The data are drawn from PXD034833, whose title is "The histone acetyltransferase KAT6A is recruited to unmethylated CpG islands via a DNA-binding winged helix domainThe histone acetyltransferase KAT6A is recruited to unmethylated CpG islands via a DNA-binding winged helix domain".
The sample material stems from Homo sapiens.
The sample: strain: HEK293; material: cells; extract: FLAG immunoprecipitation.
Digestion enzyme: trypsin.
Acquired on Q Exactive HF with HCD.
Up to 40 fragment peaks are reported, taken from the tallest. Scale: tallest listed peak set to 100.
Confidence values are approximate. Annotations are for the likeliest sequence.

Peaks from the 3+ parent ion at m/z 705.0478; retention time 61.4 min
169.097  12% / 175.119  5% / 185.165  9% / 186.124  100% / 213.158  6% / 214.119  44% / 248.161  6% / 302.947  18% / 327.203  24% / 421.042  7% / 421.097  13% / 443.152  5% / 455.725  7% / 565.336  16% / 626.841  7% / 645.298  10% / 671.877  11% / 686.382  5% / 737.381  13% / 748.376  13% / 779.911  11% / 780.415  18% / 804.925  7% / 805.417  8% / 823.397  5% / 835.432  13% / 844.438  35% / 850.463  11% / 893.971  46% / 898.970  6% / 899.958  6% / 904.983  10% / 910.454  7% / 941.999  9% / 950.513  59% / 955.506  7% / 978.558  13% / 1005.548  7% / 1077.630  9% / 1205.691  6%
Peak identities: 248.161 (y2+), 565.336 (y5+), 737.381 (y7+), 850.463 (y8+), 978.558 (y9+), 1077.630 (y10+), 1205.691 (y11+), 671.877 (y12++), 779.911 (y14++), 844.438 (y15++), 893.971 (y16++), 950.513 (y17++), 214.119 (b2+), 327.203 (b3+), 835.432 (y15-H2O++), 941.999 (y17-NH3++), 186.124 (a2+), 185.165 (VL-CO internal), 213.158 (VL internal), 780.415 (y14++ iso1)
Likeliest peptide: NVLVESEHQVKIGDFGLTK [0.99]
Modifications: none
Mass error: +0.0 ppm
Matched intensity: 74%
Bonds covered: 12 of 18
Observed mass: 2112.122 Da